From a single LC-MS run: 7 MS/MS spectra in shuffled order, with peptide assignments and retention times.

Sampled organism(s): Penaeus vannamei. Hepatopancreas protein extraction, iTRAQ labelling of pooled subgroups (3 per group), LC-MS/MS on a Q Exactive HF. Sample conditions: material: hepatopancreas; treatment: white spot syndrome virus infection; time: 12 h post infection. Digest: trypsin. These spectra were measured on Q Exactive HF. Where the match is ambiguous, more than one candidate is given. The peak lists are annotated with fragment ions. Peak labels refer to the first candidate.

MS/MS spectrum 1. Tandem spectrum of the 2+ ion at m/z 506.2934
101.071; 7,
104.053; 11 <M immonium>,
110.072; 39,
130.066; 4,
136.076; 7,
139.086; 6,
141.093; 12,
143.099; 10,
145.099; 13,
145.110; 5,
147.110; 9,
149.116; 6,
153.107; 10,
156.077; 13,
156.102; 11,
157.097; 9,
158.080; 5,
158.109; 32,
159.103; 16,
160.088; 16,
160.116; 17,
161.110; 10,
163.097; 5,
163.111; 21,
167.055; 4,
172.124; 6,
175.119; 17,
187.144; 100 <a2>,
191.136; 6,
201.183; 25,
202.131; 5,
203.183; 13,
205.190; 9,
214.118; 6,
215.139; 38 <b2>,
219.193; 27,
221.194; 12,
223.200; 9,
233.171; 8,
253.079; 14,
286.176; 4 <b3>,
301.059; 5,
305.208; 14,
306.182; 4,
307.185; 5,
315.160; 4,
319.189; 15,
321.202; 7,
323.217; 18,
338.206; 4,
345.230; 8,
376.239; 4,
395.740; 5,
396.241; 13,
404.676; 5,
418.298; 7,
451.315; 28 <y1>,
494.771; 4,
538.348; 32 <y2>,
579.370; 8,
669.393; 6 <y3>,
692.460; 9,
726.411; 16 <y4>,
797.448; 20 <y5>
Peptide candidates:
#1 TLAGMSK[iTRAQ8plex] (0.95)
tR = 24.2 min

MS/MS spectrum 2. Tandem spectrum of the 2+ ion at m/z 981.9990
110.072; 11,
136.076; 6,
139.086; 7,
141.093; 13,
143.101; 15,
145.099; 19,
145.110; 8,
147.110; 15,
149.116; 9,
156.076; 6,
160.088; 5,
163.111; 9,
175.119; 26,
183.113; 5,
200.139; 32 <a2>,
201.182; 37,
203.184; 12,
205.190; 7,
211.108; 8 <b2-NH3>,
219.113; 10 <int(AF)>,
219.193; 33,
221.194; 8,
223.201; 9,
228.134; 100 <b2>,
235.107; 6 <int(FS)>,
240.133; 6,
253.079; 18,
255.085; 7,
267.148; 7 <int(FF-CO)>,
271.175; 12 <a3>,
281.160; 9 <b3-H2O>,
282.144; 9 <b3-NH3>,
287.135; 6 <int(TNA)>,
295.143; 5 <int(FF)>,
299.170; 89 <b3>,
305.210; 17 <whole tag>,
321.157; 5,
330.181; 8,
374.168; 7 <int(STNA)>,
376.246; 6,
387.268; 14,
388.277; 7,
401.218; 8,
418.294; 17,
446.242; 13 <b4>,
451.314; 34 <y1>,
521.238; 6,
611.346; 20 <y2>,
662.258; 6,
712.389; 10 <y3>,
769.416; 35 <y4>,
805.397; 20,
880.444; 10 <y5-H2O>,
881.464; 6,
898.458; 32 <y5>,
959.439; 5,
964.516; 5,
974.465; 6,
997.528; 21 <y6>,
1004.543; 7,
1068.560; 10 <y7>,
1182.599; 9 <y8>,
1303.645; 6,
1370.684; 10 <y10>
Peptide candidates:
#1 NLAFFSTNAVEGTC[Carbamidomethyl]K[iTRAQ8plex] (0.99)
tR = 45.0 min

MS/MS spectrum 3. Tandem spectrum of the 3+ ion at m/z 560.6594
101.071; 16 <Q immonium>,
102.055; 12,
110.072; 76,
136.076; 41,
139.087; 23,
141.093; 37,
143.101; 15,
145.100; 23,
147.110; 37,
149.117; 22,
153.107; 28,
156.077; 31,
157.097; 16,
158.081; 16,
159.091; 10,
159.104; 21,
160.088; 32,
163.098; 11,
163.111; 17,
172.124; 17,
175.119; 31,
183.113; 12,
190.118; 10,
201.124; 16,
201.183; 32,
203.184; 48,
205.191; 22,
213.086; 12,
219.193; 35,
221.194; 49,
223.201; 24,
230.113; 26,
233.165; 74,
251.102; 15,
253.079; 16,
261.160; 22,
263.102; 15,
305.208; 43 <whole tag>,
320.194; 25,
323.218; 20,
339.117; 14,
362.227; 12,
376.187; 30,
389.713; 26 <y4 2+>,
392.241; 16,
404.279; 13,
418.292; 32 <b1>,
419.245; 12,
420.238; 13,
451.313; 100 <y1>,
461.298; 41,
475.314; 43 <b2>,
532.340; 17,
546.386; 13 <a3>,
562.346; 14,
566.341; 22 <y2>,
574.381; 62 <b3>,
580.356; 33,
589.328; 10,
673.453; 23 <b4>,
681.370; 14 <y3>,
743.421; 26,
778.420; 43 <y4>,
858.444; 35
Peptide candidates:
#1 [iTRAQ8plex]-IGVVTQPDDK[iTRAQ8plex] (0.99)
tR = 32.7 min

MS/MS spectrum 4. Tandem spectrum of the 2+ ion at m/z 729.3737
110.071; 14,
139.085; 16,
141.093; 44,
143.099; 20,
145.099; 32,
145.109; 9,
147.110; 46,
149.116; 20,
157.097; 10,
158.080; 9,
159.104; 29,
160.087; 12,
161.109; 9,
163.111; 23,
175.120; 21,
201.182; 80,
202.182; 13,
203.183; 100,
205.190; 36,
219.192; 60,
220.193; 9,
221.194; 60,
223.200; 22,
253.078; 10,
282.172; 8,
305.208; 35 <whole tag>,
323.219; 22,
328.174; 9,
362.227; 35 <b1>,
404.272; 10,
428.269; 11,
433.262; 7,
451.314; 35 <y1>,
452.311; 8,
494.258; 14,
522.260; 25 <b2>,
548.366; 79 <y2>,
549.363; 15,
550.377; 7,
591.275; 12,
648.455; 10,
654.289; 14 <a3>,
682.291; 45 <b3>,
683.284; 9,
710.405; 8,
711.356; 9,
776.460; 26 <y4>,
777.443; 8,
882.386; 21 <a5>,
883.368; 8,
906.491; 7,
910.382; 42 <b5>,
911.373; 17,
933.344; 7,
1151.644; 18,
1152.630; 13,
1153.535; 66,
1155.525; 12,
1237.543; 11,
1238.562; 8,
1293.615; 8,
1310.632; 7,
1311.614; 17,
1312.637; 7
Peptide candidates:
#1 [iTRAQ8plex]-GC[Carbamidomethyl]C[Carbamidomethyl]PMPK[iTRAQ8plex] (0.98)
tR = 22.8 min

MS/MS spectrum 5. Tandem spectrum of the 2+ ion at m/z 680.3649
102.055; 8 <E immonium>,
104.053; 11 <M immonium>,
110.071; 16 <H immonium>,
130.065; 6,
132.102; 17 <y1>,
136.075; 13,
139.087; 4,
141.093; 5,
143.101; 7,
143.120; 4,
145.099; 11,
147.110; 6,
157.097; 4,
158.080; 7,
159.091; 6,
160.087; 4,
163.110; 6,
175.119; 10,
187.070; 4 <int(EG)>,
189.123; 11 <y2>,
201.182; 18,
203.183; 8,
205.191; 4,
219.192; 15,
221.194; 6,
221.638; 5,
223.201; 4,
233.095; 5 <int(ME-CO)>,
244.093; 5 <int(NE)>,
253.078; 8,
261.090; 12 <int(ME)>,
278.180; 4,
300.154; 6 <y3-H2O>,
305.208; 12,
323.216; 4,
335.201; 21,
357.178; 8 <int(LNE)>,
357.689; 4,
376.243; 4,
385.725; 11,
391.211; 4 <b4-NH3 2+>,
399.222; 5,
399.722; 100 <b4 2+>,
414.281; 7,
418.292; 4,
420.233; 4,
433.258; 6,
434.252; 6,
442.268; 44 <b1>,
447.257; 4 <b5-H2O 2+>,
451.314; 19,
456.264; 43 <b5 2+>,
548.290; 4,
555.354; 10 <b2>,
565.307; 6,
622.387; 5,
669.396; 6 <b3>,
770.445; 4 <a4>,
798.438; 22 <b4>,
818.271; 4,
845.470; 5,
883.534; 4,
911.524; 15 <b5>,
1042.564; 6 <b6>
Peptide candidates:
#1 [iTRAQ8plex]-HLNELMEGL (0.99)
tR = 48.2 min

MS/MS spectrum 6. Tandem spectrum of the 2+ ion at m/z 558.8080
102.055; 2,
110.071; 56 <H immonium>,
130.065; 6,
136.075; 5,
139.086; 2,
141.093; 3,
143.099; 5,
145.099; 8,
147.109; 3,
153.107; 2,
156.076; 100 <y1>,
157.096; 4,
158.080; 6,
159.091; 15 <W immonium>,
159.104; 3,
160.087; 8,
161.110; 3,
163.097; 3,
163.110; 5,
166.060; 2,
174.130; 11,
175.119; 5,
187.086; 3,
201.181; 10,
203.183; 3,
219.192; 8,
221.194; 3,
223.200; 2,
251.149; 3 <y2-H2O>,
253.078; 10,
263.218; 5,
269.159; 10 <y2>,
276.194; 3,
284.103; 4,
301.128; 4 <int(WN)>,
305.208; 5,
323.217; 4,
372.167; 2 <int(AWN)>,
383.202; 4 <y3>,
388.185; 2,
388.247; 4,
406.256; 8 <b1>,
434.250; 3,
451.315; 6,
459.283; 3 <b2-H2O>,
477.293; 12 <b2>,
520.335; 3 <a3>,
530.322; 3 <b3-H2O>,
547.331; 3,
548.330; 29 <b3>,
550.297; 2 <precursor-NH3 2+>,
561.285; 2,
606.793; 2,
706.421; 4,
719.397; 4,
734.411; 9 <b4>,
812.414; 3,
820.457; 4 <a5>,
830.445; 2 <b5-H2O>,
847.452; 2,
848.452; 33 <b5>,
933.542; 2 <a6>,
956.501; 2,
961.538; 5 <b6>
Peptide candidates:
#1 [iTRAQ8plex]-TAAWNIH (0.98)
tR = 33.2 min

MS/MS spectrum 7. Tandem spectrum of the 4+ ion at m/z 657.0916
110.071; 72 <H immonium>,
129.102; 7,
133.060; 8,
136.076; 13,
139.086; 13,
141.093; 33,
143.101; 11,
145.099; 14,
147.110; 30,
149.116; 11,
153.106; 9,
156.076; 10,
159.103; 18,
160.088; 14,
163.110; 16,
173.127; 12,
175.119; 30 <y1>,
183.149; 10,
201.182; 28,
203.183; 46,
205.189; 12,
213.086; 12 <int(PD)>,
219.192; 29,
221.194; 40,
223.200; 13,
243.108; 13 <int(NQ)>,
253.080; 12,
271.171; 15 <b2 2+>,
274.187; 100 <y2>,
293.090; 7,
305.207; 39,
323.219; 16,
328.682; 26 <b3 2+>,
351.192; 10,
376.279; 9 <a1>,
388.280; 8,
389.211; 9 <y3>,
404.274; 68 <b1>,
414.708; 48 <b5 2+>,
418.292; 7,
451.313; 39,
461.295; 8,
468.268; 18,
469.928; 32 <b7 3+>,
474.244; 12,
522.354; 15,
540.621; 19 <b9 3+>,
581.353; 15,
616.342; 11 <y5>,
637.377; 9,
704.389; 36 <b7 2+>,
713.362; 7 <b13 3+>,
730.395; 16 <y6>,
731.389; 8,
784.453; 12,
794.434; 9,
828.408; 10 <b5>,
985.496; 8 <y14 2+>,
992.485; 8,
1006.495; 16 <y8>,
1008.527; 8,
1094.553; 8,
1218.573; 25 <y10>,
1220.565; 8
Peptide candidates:
#1 [iTRAQ8plex]-VHDGDFK[iTRAQ8plex]PDFENQVDVR (0.99)
tR = 35.1 min